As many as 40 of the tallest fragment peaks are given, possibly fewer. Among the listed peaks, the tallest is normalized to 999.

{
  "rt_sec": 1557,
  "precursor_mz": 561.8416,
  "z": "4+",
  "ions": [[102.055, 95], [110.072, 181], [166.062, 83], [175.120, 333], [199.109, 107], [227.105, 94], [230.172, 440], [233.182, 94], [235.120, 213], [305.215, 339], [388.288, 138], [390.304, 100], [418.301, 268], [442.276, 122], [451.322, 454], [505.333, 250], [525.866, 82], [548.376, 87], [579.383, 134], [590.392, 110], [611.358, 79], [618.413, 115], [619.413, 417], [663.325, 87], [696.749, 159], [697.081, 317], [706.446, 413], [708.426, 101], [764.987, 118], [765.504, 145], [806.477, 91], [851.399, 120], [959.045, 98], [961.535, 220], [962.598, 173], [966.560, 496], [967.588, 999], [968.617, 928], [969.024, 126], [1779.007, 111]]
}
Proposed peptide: (tmtpro)-K(tmtpro)LTVEEEEAK(tmtpro)R
Confidence: 90%
Explained intensity: 11% | Bonds covered: 3 of 10 | Organism: Mus musculus | Precursor neutral mass: 2243.337 Da
Peak annotations:
| m/z | ion |
|---|---|
| 305.22 | tag ion |
| 175.12 | y1 |
| 590.39 | b5²⁺ |
| 102.06 | imm E |
| 525.87 | b4²⁺ |

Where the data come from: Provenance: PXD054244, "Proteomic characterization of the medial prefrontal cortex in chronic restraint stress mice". Organism of origin: Mus musculus. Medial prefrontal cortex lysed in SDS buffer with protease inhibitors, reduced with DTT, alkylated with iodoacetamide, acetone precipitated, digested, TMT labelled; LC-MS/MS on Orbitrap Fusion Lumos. Sample details: material: medial prefrontal cortex. The digest was prepared with trypsin. Acquisition was done on Orbitrap Fusion Lumos.